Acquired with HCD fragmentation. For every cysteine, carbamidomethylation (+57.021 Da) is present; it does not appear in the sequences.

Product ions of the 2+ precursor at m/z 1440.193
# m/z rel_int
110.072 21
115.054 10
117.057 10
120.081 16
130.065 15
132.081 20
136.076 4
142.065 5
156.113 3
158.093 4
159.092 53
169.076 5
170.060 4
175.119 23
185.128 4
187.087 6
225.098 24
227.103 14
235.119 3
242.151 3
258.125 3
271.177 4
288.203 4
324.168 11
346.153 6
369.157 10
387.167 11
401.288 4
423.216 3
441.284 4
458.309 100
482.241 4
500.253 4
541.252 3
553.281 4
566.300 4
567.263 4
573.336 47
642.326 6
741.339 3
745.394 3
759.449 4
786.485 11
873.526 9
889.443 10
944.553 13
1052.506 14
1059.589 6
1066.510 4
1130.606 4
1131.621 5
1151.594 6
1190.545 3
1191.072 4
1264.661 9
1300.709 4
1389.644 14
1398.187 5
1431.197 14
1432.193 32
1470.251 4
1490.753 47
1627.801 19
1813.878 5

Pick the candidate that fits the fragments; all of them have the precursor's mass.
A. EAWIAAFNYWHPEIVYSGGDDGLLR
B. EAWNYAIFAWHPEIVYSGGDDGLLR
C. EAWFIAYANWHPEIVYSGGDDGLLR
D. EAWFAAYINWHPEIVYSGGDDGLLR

A
The counts of b and y ions that match are 17 for A, 15 for B, 15 for C and 15 for D.

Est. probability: 0.99
Fragment assignments:
458.309,y4
159.092,imm. W
573.336,y5
1490.753,y14
175.119,y1
110.072,imm. H
1627.801,y15
120.081,imm. F
1389.644,b11
1431.197,p-H2O++
227.103,internal-PE
1052.506,y10
387.167,b3
889.443,y9
369.157,b3-H2O
1264.661,y12
642.326,b6
1813.878,y16
136.076,imm. Y
482.241,b4-H2O
401.288,y3
1066.510,b9
271.177,y2-NH3
288.203,y2
553.281,b5-H2O
441.284,y4-NH3
500.253,b4
185.128,internal-IA
158.093,y1-NH3
745.394,y7
235.119,internal-HP
258.125,internal-AW